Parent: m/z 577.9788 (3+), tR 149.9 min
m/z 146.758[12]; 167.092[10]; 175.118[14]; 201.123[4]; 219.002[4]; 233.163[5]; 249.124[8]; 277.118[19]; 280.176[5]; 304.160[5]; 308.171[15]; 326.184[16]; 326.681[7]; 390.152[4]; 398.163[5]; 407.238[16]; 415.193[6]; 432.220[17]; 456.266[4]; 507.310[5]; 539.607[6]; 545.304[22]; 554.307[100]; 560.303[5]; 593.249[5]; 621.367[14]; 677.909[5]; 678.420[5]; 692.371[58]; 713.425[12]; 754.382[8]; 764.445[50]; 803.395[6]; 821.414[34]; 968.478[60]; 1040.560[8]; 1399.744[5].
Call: H[+57.0215]LVFPIFEFLQER
Reliability: about even, 40%
Could also be: [+57.0215]-HLVFPIFEFLQER - less likely, 35%
The site of the modification is ambiguous.
Measured neutral mass: 1730.915 Da
Fragment matches (top candidate): [(167.092, "a1"), (175.118, "y1"), (249.124, "int. FE-CO"), (277.118, "int. FE"), (280.176, "a2"), (304.160, "y2"), (308.171, "b2"), (326.184, "b5^2"), (407.238, "b3"), (415.193, "y3-NH3"), (432.220, "y3"), (545.304, "y4"), (554.307, "b4"), (692.371, "y5"), (764.445, "b6"), (821.414, "y6"), (968.478, "y7"), (1040.560, "b8")]

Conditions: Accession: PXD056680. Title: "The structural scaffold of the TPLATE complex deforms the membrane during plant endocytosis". Sample: Arabidopsis thaliana. Digestion: trypsin.